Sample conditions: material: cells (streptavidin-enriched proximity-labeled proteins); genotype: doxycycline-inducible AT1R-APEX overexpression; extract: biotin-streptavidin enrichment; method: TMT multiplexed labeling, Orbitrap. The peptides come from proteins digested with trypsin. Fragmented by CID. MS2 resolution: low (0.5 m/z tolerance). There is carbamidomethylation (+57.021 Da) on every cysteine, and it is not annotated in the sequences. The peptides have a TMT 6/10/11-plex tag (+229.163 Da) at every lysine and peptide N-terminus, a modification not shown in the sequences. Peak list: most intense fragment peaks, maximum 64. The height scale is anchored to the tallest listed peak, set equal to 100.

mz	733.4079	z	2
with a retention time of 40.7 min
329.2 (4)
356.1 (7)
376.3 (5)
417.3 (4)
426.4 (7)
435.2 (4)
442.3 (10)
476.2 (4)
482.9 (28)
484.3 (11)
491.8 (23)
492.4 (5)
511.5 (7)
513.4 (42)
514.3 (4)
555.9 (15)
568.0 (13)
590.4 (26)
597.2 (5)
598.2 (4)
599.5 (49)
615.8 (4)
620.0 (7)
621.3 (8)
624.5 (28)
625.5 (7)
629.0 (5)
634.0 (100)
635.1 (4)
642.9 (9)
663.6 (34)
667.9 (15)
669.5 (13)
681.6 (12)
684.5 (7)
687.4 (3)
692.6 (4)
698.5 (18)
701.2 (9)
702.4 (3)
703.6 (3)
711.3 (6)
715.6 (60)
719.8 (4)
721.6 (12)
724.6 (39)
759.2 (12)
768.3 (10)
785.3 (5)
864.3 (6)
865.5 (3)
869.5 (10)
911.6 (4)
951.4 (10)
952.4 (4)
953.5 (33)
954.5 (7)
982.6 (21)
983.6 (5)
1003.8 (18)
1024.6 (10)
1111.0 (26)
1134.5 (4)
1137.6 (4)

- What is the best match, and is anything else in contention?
  - VLAPASTLQSSY, probability 99%

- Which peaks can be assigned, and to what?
  329.2 -> b1; 356.1 -> y3; 442.3 -> b2; 484.3 -> y4; 513.4 -> b3; 514.3 -> b3 13C; 597.2 -> y5; 663.6 -> b5-H2O; 681.6 -> b5; 698.5 -> y6; 724.6 -> prec-H2O 2+; 768.3 -> b6 or y7-NH3; 869.5 -> b7; 953.5 -> y9; 954.5 -> y9 13C; 982.6 -> b8; 983.6 -> b8 13C; 1024.6 -> y10; 1137.6 -> y11

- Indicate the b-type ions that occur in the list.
  b1, b2, b3, b5, b7 and b8.

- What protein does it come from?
  Desmoglein-2 (DSG2, Q14126), residues 1050 to 1061.

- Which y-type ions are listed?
  y3, y4, y5, y6, y9, y10 and y11.

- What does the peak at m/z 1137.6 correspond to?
  Assignment for m/z 1137.6: y11, i.e. the last 11 residues (LAPASTLQSSY), charge 1+.